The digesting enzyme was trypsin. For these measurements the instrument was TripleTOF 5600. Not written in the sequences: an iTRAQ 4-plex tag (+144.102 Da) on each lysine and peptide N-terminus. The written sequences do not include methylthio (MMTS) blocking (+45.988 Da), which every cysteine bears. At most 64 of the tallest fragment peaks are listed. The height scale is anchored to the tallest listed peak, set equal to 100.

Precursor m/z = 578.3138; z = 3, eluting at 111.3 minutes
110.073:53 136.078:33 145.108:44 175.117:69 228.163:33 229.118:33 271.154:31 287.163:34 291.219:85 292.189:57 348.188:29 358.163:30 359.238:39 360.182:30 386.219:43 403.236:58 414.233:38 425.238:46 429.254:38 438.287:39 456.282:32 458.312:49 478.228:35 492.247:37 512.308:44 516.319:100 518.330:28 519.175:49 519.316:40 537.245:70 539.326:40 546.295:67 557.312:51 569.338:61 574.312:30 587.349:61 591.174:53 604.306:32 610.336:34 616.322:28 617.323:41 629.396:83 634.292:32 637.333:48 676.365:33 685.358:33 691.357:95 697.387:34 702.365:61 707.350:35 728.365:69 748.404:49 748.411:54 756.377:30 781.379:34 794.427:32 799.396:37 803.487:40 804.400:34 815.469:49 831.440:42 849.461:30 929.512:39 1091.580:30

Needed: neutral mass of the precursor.
1731.920 Da, the result of (m/z minus 1.00728) times 3.

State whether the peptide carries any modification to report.
None.

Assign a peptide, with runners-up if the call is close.
FVQGDINDALLVER
Estimated confidence: 0.99

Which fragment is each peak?
y1+ at 175.117, y3+ at 403.236, y4+ at 516.319, b3+ at 519.316, y5+ at 629.396, b5+ at 691.357, y7+ at 815.469, y8+ at 929.512

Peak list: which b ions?
b3 and b5.